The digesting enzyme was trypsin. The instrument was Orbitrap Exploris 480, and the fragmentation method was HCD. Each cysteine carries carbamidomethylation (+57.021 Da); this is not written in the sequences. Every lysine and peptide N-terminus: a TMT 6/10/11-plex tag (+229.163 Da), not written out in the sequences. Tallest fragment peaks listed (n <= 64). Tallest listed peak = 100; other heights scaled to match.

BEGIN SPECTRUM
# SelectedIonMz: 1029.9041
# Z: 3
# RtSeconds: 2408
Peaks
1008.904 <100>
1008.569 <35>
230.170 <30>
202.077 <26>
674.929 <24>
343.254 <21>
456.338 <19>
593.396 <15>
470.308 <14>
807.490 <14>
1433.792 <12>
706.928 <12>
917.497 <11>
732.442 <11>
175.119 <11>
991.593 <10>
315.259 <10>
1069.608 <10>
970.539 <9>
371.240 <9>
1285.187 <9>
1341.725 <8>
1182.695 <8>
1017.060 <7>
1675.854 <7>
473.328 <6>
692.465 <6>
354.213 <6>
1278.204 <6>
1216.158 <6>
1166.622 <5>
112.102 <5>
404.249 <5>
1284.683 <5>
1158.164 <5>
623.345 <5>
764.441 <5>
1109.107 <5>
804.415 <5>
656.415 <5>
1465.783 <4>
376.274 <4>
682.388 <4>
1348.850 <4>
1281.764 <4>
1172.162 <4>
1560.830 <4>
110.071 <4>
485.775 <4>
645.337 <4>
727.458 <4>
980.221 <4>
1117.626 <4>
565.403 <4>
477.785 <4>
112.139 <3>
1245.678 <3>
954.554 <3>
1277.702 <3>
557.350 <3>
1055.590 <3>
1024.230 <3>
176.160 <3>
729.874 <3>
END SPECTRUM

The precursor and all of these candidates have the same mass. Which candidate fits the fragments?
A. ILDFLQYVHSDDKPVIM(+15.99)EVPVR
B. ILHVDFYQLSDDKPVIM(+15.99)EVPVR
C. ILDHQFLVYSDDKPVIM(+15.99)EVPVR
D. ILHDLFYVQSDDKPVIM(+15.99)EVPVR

B; ILHVDFYQLSDDKPVIM(+15.99)EVPVR. b and y ions matched to peaks: 11 for A, 20 for B, 11 for C and 12 for D.

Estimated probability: 99%
Explained peaks: 110.071 -> Imm-H, 175.119 -> y1, 230.170 -> tag ion, 315.259 -> a1, 343.254 -> b1, 354.213 -> y3-NH3, 371.240 -> y3, 404.249 -> b5++, 456.338 -> b2, 470.308 -> y4, 477.785 -> b6++, 565.403 -> a3, 593.396 -> b3, 623.345 -> b8++, 674.929 -> y10-CH4SO++, 682.388 -> y6-CH4SO, 692.465 -> b4, 706.928 -> y10++, 732.442 -> y11-CH4SO++, 764.441 -> y11++, 807.490 -> b5, 954.554 -> b6, 991.593 -> y9-CH4SO, 1008.569 -> p-CH4SO+++, 1008.904 -> p-CH4SO+++ isotope, 1017.060 -> b13++, 1024.230 -> p-NH3+++, 1055.590 -> y9, 1117.626 -> b7, 1245.678 -> b8, 1348.850 -> y10-CH4SO, 1560.830 -> b11, 1675.854 -> b12